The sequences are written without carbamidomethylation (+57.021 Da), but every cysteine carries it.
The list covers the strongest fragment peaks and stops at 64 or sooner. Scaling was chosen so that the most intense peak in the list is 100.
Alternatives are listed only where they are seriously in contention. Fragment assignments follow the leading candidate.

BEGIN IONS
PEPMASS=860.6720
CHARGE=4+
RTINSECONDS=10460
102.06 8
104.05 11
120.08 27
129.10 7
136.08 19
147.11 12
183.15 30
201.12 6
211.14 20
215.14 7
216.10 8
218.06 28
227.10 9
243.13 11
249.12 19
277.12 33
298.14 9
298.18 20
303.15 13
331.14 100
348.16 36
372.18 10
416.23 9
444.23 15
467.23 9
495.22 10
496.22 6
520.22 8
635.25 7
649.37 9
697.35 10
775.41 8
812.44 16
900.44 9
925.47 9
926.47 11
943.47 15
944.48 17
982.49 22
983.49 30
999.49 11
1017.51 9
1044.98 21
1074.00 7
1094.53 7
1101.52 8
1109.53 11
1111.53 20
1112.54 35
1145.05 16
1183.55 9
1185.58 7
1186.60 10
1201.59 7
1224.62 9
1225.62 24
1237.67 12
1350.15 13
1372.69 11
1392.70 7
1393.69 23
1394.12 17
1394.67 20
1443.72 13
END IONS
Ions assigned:
147.11  y1 +K
520.22  y4 +DEE
1017.51  y9
1044.98  y18 2+
1101.52  y19 2+ +L
1145.05  y20 2+ +S
1201.59  y21 2+ +L
1350.15  y24 2+ +PEA
999.49  y27 3+ +PIS
218.06  b2 +CG
331.14  b3 +L
444.23  b4 +L
129.10  y1-H2O
303.15  a3
416.23  a4
298.14  int(PEA)
298.18  int(PIS)
102.06  immonium E
136.08  immonium Y
Plausible peptides:
1) CGLLPISPEALSLGEVAYHDYHGILVDDEEK [fairly confident]
Formula: C153H235N37O51S
Monoisotopic mass: 3438.6653 Da
Error: -1.9 ppm
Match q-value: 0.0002
Residues whose order the peaks leave open: C1-G2, P5-S7, P8-A10, G14-H22, G23-D27, D28-E30
Likely also present: FEAFIEGPFEEYLK/2 at m/z 859.92, with b2 277.12, b3 348.16, b4 495.22, y7 925.47, y8 982.49, y9 1111.53, y10 1224.62

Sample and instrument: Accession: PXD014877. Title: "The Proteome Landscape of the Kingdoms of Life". Conditions of this sample: organism: Gallus gallus; fraction: high-pH fraction 7. Cleaved with trypsin. Measured on Q Exactive (HCD).